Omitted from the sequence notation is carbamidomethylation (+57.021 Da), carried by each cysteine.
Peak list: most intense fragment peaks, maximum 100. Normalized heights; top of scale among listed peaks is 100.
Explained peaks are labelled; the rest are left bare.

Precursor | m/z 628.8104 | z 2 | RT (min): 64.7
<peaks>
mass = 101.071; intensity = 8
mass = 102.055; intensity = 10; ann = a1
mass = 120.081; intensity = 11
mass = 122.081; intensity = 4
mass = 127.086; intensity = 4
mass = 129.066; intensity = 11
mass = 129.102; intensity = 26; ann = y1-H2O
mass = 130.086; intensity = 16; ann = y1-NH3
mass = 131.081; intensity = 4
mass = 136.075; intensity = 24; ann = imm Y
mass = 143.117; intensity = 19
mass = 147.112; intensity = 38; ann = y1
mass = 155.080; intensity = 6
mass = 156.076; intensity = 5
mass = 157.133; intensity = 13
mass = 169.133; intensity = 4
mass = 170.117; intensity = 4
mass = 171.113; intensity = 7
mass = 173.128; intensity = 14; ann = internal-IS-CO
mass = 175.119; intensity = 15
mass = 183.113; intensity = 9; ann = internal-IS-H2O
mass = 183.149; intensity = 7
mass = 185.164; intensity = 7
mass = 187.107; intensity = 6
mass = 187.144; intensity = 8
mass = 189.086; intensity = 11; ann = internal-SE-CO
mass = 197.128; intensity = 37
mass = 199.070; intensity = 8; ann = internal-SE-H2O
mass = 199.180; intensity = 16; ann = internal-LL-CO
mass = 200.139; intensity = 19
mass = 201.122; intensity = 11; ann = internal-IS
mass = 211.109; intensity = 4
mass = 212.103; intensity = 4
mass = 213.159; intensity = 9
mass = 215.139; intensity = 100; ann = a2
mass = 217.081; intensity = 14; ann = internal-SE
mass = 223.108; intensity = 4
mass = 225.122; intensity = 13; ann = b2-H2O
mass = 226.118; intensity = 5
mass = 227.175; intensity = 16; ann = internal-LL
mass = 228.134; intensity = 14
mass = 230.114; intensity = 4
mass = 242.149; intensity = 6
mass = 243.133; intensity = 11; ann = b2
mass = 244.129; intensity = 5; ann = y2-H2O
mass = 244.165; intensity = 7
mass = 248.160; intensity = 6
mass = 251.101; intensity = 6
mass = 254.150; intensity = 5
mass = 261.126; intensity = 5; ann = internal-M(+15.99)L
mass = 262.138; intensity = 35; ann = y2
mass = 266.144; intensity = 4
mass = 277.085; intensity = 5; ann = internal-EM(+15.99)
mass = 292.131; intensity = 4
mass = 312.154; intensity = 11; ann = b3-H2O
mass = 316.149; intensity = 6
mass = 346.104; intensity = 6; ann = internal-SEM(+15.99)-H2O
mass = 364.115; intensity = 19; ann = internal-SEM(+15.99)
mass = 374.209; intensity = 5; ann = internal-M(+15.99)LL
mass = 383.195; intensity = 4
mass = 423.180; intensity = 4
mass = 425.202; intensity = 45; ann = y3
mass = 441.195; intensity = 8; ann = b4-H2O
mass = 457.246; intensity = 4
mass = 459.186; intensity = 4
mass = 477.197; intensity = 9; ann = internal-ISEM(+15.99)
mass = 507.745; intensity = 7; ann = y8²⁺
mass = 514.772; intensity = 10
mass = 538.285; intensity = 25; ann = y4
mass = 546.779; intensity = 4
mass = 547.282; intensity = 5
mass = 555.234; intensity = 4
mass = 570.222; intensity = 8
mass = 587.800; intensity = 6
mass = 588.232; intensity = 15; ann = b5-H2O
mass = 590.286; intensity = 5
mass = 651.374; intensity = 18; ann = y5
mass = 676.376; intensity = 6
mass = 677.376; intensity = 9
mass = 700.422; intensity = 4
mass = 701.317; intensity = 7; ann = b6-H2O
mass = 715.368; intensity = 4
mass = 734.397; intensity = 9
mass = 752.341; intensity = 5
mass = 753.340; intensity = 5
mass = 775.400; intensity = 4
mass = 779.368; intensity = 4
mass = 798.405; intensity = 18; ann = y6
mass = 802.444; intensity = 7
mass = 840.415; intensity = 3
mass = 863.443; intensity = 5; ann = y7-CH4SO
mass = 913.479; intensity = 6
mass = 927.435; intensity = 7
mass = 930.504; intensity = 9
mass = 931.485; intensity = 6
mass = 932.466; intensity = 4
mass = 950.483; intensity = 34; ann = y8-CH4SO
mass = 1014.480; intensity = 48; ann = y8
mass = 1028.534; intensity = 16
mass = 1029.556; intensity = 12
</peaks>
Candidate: EISEM(+15.99)LLYDK, 99%
Modifications: oxidation on M5
Neutral mass: 1255.606 Da

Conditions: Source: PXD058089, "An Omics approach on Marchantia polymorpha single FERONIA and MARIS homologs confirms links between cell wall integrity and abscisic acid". organism=Marchantia polymorpha. The protease here was trypsin. Note that the data were acquired on Q Exactive Plus with HCD fragmentation.